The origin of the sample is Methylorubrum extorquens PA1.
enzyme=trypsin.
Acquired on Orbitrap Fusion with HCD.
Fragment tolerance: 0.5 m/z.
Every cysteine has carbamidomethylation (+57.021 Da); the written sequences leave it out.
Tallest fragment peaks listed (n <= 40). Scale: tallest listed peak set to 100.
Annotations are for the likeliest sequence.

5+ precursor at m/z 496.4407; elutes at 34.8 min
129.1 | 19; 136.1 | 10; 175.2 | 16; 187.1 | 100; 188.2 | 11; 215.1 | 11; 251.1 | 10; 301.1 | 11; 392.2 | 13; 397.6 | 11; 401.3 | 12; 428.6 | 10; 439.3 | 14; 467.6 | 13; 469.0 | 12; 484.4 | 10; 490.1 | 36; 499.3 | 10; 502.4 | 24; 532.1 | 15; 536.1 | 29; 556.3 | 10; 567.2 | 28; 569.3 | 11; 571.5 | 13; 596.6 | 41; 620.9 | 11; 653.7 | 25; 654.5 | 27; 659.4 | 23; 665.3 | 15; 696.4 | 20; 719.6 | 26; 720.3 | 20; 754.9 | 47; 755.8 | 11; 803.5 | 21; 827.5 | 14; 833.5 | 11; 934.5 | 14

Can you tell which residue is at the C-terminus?
Arginine [R].

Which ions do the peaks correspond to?
136.1  immonium Y
175.2  y1+
187.1  a2+
215.1  b2+
439.3  y3+
536.1  y13+++
567.2  y4+
596.6  y9++
653.7  y10++
665.3  y16+++
696.4  y5+
719.6  y11++
754.9  y12++
803.5  y13++
833.5  y6+
934.5  y7+

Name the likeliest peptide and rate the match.
TLTGLHYSPAMDEKTHEQTYR
How sure: very high, 99%

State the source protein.
Aa3-type cytochrome c oxidase subunit IV (BK022_05950, A0A1S1P851), residues 6 to 26.